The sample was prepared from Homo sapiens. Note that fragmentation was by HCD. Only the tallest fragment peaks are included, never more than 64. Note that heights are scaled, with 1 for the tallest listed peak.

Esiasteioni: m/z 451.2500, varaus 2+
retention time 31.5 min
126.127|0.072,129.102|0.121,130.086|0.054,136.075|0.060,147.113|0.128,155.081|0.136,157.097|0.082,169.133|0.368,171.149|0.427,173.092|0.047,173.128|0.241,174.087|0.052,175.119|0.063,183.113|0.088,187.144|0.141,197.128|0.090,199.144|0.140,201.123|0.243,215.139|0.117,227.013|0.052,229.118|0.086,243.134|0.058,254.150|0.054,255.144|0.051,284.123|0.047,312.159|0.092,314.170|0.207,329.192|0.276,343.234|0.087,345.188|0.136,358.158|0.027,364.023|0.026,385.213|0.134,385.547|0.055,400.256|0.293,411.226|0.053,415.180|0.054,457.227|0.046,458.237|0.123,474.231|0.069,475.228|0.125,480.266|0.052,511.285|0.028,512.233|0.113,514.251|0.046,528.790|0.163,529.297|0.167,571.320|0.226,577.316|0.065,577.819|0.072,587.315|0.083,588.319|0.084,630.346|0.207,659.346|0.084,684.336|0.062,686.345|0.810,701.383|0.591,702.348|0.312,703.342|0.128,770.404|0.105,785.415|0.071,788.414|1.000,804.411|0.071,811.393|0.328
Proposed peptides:
- ISATEGPVK: 90%
Modified residues: none
Chemical formula: C39H68N10O14
Share of listed intensity explained: 36%
Backbone bonds with an ion: 7 of 8
Source protein: MTOR-associated protein MEAK7 (MEAK7, Q6P9B6)
Order taken from the database: P7-V8
Peak assignments:
126.127|0.072 "none",129.102|0.121 "y1-H2O",130.086|0.054 "y1-NH3",136.075|0.060 "none",147.113|0.128 "y1",155.081|0.136 "none",157.097|0.082 "none",169.133|0.368 "none",171.149|0.427 "none",173.092|0.047 "none",173.128|0.241 "a2",174.087|0.052 "none",175.119|0.063 "none",183.113|0.088 "b2-H2O",187.144|0.141 "none",197.128|0.090 "none",199.144|0.140 "none",201.123|0.243 "b2",215.139|0.117 "none",227.013|0.052 "none",229.118|0.086 "none",243.134|0.058 "none",254.150|0.054 "b3-H2O",255.144|0.051 "none",284.123|0.047 "internal EGP",312.159|0.092 "none",314.170|0.207 "none",329.192|0.276 "none",343.234|0.087 "y3",345.188|0.136 "none",358.158|0.027 "none",364.023|0.026 "none",385.213|0.134 "none",385.547|0.055 "none",400.256|0.293 "y4",411.226|0.053 "none",415.180|0.054 "none",457.227|0.046 "none",458.237|0.123 "none",474.231|0.069 "none",475.228|0.125 "none",480.266|0.052 "none",511.285|0.028 "y5-H2O",512.233|0.113 "none",514.251|0.046 "none",528.790|0.163 "none",529.297|0.167 "y5",571.320|0.226 "none",577.316|0.065 "none",577.819|0.072 "none",587.315|0.083 "none",588.319|0.084 "none",630.346|0.207 "y6",659.346|0.084 "none",684.336|0.062 "none",686.345|0.810 "none",701.383|0.591 "y7",702.348|0.312 "none",703.342|0.128 "none",770.404|0.105 "y8-H2O",785.415|0.071 "none",788.414|1.000 "y8",804.411|0.071 "none",811.393|0.328 "none"